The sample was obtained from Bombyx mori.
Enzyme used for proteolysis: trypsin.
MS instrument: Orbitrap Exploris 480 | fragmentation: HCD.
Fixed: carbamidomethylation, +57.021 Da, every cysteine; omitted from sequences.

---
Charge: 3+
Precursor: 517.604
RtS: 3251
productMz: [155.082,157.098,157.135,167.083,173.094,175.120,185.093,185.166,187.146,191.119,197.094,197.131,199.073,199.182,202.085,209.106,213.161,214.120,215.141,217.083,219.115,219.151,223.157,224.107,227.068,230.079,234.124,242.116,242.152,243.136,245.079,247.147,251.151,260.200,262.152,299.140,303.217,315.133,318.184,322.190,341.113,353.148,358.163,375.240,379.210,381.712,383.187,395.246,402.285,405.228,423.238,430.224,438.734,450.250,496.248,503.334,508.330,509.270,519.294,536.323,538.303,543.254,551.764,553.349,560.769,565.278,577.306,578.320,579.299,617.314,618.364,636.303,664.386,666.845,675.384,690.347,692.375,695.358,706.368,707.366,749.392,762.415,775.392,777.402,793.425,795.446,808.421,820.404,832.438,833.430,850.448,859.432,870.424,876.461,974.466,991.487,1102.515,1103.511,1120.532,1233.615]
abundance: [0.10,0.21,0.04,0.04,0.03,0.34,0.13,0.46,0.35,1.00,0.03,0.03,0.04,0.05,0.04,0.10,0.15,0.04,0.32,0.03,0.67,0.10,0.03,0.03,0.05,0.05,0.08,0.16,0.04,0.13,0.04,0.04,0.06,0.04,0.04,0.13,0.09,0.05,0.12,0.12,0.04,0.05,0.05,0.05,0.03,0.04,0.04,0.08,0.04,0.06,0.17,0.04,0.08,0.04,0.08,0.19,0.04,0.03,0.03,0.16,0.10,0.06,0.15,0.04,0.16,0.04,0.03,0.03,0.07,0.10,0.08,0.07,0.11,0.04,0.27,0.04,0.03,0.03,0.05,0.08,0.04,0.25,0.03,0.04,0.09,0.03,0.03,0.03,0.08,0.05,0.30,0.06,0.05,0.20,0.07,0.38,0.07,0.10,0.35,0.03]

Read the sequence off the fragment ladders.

Precursor: m/z 517.604; charge: 3+; neutral mass: 1549.790 Da.

y ions read from the C-terminal end; the starting point is water plus a proton (19.018):
y1 175.120: +156.102 = R
y2 303.217: +128.097 = K
y3 402.285: +99.068 = V
y4 503.334: +101.049 = T
y5 618.364: +115.030 = D
y6 675.384: +57.020 = G
y7 762.415: +87.031 = S
y8 876.461: +114.046 = N
y9 991.487: +115.026 = D
y10 1120.532: +129.045 = E
y11 1233.615: +113.083 = L/I
From: last y ion; to: whole peptide (MH+); difference: 317.18 = an unresolved gap

b series, N-terminal end first, starting from the mass of a proton (1.007):
b2 219.115: +218.108 = perhaps A + F (order unknown)
b3 318.184: +99.069 = V

What the steps support is {218.108}VLEDNSGDTVKR; they leave the rest open. Read L as L or I.

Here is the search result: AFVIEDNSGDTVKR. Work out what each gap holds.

218.108 Da is AF, whose residues add up to 218.106.
Whole peptide: calculated 1549.774 Da, measured 1549.790.

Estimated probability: 0.99
Annotated peaks:
a2: 191.119
b2: 219.115
internal-VI-CO: 185.166
y9: 991.487
y10: 1120.532
y1: 175.120
internal-IE-CO: 215.141
y6: 675.384
y7: 762.415
y8: 876.461
y4: 503.334
y10++: 560.769
internal-VI: 213.161
y10-H2O++: 551.764
internal-IE: 243.136
b3: 318.184
y10-NH3: 1103.511
internal-FV-CO: 219.151
y11++: 617.314
y2: 303.217
y9++: 496.248
y8++: 438.734
y5: 618.364
y9-NH3: 974.466
y10-H2O: 1102.515
y8-NH3: 859.432
internal-DN: 230.079
internal-ED-H2O: 227.068
internal-IED: 358.163
y3: 402.285
internal-ED: 245.079
internal-FV: 247.147
y8-NH3++: 430.224
internal-DT-H2O: 199.073
internal-NS: 202.085
y7++: 381.712
y12++: 666.845
internal-DT: 217.083
y11: 1233.615